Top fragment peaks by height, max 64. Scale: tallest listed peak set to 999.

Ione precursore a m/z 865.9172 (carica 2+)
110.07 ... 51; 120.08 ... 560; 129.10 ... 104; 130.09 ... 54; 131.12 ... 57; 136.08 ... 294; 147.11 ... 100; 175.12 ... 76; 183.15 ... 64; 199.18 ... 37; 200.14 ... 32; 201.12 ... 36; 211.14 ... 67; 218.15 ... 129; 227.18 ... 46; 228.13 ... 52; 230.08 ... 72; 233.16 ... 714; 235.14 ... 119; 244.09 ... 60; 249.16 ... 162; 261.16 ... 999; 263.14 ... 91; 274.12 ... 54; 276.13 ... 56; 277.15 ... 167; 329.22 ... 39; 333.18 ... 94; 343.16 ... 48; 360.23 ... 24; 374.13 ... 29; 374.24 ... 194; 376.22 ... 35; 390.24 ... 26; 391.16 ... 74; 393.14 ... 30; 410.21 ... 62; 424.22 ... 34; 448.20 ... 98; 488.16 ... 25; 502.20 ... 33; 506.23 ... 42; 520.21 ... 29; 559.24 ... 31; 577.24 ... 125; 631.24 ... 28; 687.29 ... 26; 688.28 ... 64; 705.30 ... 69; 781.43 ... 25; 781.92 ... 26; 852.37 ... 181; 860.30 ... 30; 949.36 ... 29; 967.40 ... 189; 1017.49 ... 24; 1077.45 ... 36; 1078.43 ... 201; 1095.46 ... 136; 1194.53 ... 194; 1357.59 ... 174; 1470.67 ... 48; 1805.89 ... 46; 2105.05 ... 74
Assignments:
| m/z | ion |
|---|---|
| 147.11 | y1 |
| 218.15 | y2 |
| 333.18 | y3 |
| 448.20 | y4 |
| 577.24 | y5 |
| 705.30 | y6 |
| 852.37 | y7 |
| 967.40 | y8 |
| 1095.46 | y9 |
| 1194.53 | y10 |
| 1357.59 | y11 |
| 1470.67 | y12 |
| 261.16 | b2 |
| 374.24 | b3 |
| 129.10 | y1-18 |
| 130.09 | y1-17 |
| 200.14 | y2-18 |
| 201.12 | y2-17 |
| 559.24 | y5-18 |
| 687.29 | y6-18 |
| 688.28 | y6-17 |
| 1077.45 | y9-18 |
| 1078.43 | y9-17 |
| 233.16 | a2 |
| 199.18 | internal LI-28 |
| 227.18 | internal LI |
| 228.13 | internal VQ |
| 235.14 | internal YV-28 |
| 244.09 | internal QD |
| 249.16 | internal IY-28 |
| 263.14 | internal YV |
| 276.13 | internal FQ |
| 277.15 | internal IY |
| 343.16 | internal VQD |
| 376.22 | internal IYV |
| 390.24 | internal LIY |
| 391.16 | internal QDF |
| 488.16 | internal QEDD |
| 506.23 | internal YVQD |
| 520.21 | internal DFQE |
| 120.08 | imm(F) |
| 136.08 | imm(Y) |
Proposed peptides:
* FLIYVQDFQEDDAK, 99%
Mods: none
Molecular formula: C80H115N17O26
Error: -0.0 ppm
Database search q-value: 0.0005
Precursor neutral mass: 1729.820 Da
Specificity: one end was not made by the enzyme

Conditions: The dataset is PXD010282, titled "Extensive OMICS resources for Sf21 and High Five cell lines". Species listed for the study: Spodoptera frugiperda and Trichoplusia ni. Conditions of this sample: strain: Sf21; material: cells; extract: tryptic peptides, high pH reversed-phase prefractionated; method: MaxQuant Andromeda peak list, HCD FTMS. Cleaved with trypsin. Multiply charged fragments may be listed at their singly charged m/z, since the data were charge-deconvoluted.